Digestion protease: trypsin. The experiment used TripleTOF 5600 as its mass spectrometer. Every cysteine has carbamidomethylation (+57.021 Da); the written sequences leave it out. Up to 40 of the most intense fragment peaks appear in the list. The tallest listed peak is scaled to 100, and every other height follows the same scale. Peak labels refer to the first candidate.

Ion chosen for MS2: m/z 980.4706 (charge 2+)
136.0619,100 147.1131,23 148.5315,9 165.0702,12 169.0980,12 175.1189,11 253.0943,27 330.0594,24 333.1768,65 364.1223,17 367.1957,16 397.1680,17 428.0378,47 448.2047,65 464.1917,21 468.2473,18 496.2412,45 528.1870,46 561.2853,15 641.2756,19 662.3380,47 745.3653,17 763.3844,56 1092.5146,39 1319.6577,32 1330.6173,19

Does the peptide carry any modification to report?
Yes; oxidation on M1.

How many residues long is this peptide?
17 residues in total.

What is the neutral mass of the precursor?
By the relation M = (m/z − 1.00728) × 2, M is 1958.927 Da.

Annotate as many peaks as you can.
y1 +K = 147.11; y3 +GE = 333.18; y4 +D = 448.20; y5 +I = 561.29; y6 +T = 662.34; y7 +T = 763.38; y12 = 1319.66; b4 = 528.19; b5 +I = 641.28; y7-H2O = 745.37; b4-CH4SO = 464.19; HD internal = 253.09

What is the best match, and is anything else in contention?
{"M[Oxidation]QHDILNTEVTTIDGEK": "very high"}